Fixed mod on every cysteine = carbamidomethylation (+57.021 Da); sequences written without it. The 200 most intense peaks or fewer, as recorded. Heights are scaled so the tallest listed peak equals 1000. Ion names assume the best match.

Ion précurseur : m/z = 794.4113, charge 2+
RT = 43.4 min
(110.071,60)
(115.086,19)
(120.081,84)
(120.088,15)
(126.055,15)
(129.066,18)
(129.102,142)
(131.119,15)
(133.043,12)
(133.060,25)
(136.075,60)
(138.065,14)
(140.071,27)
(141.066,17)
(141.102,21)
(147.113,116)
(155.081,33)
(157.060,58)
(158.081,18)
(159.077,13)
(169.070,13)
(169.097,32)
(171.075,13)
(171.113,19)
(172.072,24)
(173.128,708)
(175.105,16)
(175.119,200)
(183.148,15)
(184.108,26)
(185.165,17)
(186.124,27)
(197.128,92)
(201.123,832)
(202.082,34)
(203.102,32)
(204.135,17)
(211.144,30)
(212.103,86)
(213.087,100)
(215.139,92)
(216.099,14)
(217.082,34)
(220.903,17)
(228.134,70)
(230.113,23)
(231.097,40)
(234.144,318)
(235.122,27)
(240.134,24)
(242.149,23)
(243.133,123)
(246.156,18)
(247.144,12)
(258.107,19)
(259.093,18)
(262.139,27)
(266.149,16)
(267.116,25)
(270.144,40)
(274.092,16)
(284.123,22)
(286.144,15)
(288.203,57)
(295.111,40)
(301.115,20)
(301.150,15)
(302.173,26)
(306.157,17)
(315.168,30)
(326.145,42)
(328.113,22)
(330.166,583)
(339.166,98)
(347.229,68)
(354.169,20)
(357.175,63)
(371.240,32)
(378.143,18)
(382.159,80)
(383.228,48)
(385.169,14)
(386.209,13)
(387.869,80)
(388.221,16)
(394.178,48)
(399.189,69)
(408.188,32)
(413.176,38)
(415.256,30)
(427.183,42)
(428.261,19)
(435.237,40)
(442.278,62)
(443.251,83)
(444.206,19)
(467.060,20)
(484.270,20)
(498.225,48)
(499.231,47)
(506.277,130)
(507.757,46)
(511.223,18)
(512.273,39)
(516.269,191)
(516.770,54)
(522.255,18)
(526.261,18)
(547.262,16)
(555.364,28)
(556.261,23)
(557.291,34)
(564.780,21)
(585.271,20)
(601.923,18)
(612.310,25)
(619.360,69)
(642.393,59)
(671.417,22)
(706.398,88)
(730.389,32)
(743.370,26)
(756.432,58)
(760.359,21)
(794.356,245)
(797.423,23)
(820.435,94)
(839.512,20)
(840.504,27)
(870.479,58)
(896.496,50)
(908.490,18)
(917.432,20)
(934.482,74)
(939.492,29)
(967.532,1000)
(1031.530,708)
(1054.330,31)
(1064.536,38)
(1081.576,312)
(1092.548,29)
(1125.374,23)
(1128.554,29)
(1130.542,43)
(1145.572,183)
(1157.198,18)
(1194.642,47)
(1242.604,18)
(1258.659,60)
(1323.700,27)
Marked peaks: 173.128 a2, 175.119 y1, 184.108 int. NP-28, 201.123 b2, 202.082 int. NS, 212.103 int. NP, 215.139 int. LE-28, 228.134 int. LN, 243.133 int. LE, 288.203 y2, 302.173 a3, 315.168 int. NSI, 326.145 int. NPN, 330.166 b3, 339.166 int. ELN-18, 357.175 int. ELN, 371.240 y3-64, 413.176 int. PNNS, 415.256 a4, 435.237 y3, 442.278 y4-64, 443.251 b4, 484.270 y9-64^2, 506.277 y4, 507.757 y9-17^2, 516.269 y9^2, 516.770 y9^2 isotope, 526.261 int. PNNSI, 555.364 y5-64, 557.291 b5, 564.780 y10-17^2, 619.360 y5, 642.393 y6-64, 706.398 y6, 756.432 y7-64, 820.435 y7, 870.479 y8-64, 934.482 y8, 967.532 y9-64, 1031.530 y9, 1064.536 b10-18, 1081.576 y10-64, 1128.554 y10-17, 1145.572 y10, 1258.659 y11, 1323.700 y12-64
Interpretation: SLELNPNNSIAM(+15.99)LR
Estimated confidence: 99%
Precursor mass error: -0.4 ppm; Bond coverage: 12 of 13; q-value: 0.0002; Stretches of unproven order: S1-L2

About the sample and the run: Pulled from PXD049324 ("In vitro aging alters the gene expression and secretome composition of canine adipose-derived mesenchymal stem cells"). The sample was taken from Canis lupus familiaris. The sample: strain: adipose-derived mesenchymal stem cells; material: secretome (conditioned culture medium); health: healthy donor; medium: serum-free DMEM low glucose, 48 h; extract: TCA/deoxycholate protein precipitation, trypsin digest. Enzyme used for proteolysis: trypsin. Spectra from Q Exactive Plus.